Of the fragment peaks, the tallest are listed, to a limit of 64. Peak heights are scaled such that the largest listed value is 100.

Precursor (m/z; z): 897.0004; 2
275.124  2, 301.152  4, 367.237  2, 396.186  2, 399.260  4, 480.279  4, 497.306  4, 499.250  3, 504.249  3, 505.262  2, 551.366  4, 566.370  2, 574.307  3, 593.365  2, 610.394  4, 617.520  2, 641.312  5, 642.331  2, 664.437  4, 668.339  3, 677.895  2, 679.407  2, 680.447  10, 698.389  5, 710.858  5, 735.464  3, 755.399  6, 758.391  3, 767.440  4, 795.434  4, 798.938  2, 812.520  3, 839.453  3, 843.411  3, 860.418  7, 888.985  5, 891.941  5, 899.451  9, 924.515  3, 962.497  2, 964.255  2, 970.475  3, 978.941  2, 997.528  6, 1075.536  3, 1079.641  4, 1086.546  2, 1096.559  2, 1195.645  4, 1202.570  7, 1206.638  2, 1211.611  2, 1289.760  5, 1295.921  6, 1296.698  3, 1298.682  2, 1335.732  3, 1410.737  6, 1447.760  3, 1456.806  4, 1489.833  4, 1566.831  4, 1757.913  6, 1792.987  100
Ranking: {"LLGNVLVC[+57.0215]VLAHH[+15.9949]FGK": "45%"}
Neutral mass: 1791.986 Da
Fragment annotation: 504.249 y4 | 641.312 y5 | 924.515 y8 | 1296.698 y11 | 698.389 y12^2 | 755.399 y13^2 | 1566.831 y14 | 497.306 b5 | 610.394 b6 | 1289.760 b12 | 795.434 b14^2 | 480.279 b5-NH3 | 593.365 b6-NH3 | 1792.987 prec

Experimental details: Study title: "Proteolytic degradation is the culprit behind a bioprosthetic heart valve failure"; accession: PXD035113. The sample was sourced from Homo sapiens. Protease used: trypsin. Acquisition instrument: maXis.